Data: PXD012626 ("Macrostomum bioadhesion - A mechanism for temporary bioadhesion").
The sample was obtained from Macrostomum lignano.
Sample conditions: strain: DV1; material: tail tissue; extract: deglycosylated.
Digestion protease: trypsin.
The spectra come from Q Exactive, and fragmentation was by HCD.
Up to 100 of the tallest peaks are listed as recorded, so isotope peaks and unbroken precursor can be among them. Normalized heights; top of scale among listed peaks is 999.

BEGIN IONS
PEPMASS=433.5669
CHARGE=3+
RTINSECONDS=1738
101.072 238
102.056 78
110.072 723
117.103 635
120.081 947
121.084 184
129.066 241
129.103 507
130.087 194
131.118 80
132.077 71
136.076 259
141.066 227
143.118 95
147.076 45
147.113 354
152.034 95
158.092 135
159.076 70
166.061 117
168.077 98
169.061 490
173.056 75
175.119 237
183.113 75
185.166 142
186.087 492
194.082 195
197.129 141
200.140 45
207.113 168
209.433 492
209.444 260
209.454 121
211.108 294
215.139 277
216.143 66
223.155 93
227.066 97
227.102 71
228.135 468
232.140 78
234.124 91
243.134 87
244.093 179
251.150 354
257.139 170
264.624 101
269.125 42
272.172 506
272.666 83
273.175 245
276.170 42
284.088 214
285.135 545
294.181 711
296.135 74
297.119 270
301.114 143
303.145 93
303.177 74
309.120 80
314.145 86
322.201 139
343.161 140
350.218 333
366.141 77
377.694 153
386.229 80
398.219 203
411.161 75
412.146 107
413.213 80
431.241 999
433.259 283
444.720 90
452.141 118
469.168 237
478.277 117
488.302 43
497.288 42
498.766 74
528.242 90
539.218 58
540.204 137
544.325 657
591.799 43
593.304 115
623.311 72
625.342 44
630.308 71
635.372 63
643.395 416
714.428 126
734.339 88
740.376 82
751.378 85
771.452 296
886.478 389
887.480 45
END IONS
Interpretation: VQGQDGAVIHFK
Estimated confidence: 99%
Other candidates: none found
Modified residues: none; Formula: C58H91N17O17; Mass error: +0.8 ppm; Explained intensity: 46%; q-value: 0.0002; Precursor neutral mass: 1297.679 Da; Residues whose order the peaks leave open: V1-Q2, G3-Q4
Fragment matches:
147.113  y1
294.181  y2
431.241  y3
544.325  y4
272.666  y4++
643.395  y5
322.201  y5++
714.428  y6
771.452  y7
386.229  y7++
886.478  y8
228.135  b2
413.213  b4
528.242  b5
129.103  y1-H2O
130.087  y1-NH3
276.170  y2-H2O
498.766  y9-H2O++
591.799  y11-NH3++
211.108  b2-NH3
200.140  a2
244.093  internal DGA
301.114  internal GQD
314.145  internal QGQ
343.161  internal DGAV
350.218  internal VIH
398.219  internal IHF
497.288  internal VIHF
101.072  imm Q
110.072  imm H
120.081  imm F
121.084  imm F isotope
887.480  y8 isotope